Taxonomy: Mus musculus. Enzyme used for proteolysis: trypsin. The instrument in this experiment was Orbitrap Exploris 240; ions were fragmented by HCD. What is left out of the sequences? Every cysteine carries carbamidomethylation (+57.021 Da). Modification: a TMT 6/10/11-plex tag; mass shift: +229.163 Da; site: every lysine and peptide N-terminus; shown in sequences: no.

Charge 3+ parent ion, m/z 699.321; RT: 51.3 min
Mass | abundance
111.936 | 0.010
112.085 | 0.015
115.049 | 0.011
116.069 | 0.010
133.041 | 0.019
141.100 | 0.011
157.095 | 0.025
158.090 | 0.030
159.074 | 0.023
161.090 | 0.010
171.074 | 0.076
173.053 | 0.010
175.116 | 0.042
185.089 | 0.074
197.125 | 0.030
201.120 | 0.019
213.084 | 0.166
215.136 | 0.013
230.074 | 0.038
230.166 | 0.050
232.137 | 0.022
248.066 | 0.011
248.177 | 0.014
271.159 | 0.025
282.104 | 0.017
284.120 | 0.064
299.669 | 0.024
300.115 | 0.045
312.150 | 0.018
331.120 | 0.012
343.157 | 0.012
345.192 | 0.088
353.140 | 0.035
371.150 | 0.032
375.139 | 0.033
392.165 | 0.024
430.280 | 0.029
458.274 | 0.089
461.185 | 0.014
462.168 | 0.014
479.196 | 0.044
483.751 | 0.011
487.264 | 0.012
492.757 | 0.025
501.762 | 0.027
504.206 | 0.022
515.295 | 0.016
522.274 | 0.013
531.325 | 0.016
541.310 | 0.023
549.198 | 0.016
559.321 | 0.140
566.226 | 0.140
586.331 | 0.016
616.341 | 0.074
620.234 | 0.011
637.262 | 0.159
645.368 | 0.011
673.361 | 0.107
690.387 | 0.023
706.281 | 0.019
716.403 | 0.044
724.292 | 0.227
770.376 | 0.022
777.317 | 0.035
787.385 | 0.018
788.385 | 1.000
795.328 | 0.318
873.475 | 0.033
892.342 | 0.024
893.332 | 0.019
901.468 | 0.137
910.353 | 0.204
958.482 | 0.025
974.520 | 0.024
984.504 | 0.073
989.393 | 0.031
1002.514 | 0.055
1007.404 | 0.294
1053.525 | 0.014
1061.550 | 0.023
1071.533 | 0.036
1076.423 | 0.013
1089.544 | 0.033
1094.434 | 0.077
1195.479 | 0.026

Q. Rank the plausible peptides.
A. DLTGGDLTSPDASASSCGR
Est. probability: 99%

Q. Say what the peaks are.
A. 112.085 immonium R-NH3; 115.049 GG internal; 133.041 immonium C(cam); 157.095 SP-CO internal; 158.090 y1-NH3; 159.074 TG internal; 173.053 GD internal; 175.116 y1; 185.089 SP internal; 197.125 LT-H2O internal; 213.084 PD internal; 215.136 LT internal; 230.074 GGD internal; 230.166 cleaved tag; 232.137 y2; 248.066 SC internal; 282.104 SPD-H2O internal; 284.120 PDA internal; 300.115 SPD internal; 331.120 TGGD internal; 343.157 GGDL internal; 345.192 b1; 371.150 SPDA internal; 375.139 y3-NH3; 392.165 y3; 430.280 a2; 458.274 b2; 461.185 y4-H2O; 462.168 y4-NH3; 479.196 y4; 504.206 y10 2+; 531.325 a3; 541.310 b3-H2O; 549.198 y5-NH3; 559.321 b3; 566.226 y5; 616.341 b4; 620.234 y6-NH3; 637.262 y6; 645.368 a5; 673.361 b5; 706.281 y7-H2O; 724.292 y7; 770.376 b6-H2O; 777.317 y8-H2O; 788.385 b6; 795.328 y8; 873.475 a7; 892.342 y9-H2O; 893.332 y9-NH3; 901.468 b7; 910.353 y9; 974.520 a8; 984.504 b8-H2O; 989.393 y10-H2O; 1002.514 b8; 1007.404 y10; 1061.550 a9; 1071.533 b9-H2O; 1076.423 y11-H2O; 1089.544 b9; 1094.434 y11; 1195.479 y12

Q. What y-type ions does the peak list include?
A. y1, y2, y3, y4, y5, y6, y7, y8, y9, y10, y11 and y12.

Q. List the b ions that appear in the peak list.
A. b1, b2, b3, b4, b5, b6, b7, b8 and b9.

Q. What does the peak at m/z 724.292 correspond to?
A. m/z 724.292, ion y7, the last 7 residues (SASSCGR), charge 1+.

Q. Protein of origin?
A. Neurabin-1 (Ppp1r9a, H3BJD6), residues 364 to 382.